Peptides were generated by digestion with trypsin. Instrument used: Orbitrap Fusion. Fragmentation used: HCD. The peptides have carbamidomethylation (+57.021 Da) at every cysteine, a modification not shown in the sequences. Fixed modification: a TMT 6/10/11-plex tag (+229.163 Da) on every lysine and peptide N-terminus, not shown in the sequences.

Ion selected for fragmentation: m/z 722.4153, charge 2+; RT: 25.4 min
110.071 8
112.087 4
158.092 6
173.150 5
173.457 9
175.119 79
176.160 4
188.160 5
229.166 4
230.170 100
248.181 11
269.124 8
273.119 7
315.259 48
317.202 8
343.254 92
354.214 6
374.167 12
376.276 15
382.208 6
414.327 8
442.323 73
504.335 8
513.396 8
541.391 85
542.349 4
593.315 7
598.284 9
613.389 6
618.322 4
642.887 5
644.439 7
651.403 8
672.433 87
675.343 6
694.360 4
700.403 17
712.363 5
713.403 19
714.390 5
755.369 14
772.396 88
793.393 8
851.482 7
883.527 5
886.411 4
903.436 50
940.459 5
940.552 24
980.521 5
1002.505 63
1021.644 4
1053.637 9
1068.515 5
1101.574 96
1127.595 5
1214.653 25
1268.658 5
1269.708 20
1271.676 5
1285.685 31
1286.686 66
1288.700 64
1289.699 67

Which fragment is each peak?
175.119 [y1 +R]; 618.322 [y6]; 675.343 [y7 +G]; 772.396 [y8 +P]; 903.436 [y9 +M]; 1002.505 [y10 +V]; 1101.574 [y11 +V]; 343.254 [b1 +I]; 442.323 [b2 +V]; 541.391 [b3 +V]; 672.433 [b4 +M]; 883.527 [b7 +PGG]; 940.552 [b8 +G]; 1053.637 [b9 +I]; 1269.708 [b11 +TD]; 158.092 [y1-NH3]; 273.119 [y2-NH3]; 374.167 [y3-NH3]; 755.369 [y8-NH3]; 886.411 [y9-NH3]; 315.259 [a1]; 414.327 [a2]; 513.396 [a3]; 644.439 [a4]; 713.403 [parent-H2O^2]; 269.124 [internal PGGG]; 382.208 [internal PGGGI]; 112.087 [immonium R-NH3]; 230.170 [whole tag]

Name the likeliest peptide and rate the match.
{"IVVMPGGGITDR": "99%"}

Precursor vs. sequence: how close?
Theoretical m/z 722.4132; mass error +2.9 ppm.

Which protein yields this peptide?
Copper homeostasis protein cutC homolog (CUTC, Q9NTM9), residues 196 to 207.

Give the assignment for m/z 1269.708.
The ion observed at m/z 1269.708 is b11. It represents the first 11 residues (IVVMPGGGITD), charge 1+.